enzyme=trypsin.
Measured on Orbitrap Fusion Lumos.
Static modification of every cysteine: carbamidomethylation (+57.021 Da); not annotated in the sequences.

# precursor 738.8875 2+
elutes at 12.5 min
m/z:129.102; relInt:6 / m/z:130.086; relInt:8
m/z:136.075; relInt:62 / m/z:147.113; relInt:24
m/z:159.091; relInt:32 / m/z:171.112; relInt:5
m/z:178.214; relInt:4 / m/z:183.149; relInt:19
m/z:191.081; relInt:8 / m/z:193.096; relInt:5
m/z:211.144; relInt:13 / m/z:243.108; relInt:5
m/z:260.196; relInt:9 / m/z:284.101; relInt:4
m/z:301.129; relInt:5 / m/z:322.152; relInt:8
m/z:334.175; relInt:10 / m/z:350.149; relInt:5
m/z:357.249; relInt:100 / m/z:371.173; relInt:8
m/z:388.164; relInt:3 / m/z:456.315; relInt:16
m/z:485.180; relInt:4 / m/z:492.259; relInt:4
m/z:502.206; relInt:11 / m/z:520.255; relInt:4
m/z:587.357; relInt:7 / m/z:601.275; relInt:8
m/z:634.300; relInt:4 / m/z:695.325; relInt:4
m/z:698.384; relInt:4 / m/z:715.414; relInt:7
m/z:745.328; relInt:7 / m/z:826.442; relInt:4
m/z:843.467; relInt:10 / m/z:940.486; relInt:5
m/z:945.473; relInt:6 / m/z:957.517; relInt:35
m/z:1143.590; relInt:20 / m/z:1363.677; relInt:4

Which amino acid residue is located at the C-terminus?
Lysine, symbol K.

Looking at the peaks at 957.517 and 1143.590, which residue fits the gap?
It works out to 186.073, which fits tryptophan (W) (residue mass 186.079).

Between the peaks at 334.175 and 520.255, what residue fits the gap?
Difference 186.080, in line with tryptophan (W) (residue mass 186.079).

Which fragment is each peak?
147.113 is y1 | 260.196 is y2 | 357.249 is y3 | 456.315 is y4 | 587.357 is y5 | 715.414 is y6 | 843.467 is y7 | 957.517 is y8 | 1143.590 is y9 | 1363.677 is y11 | 171.112 is b2 | 334.175 is b3 | 520.255 is b4 | 634.300 is b5 | 129.102 is y1-H2O | 130.086 is y1-NH3 | 698.384 is y6-NH3 | 826.442 is y7-NH3 | 940.486 is y8-NH3 | 745.328 is b6-NH3 | 492.259 is a4 | 183.149 is int PI-CO | 211.144 is int PI | 243.108 is int NQ | 301.129 is int WN | 322.152 is int YW-CO | 350.149 is int YW | 388.164 is int QQM | 502.206 is int NQQM | 136.075 is imm(Y) | 159.091 is imm(W)

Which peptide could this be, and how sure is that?
LGYWNQQMVPIK (0.99)

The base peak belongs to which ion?
Identity of m/z 357.249: y3 - the last 3 residues (PIK), charge 1+.

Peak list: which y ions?
y1, y2, y3, y4, y5, y6, y7, y8, y9 and y11.

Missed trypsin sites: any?
None.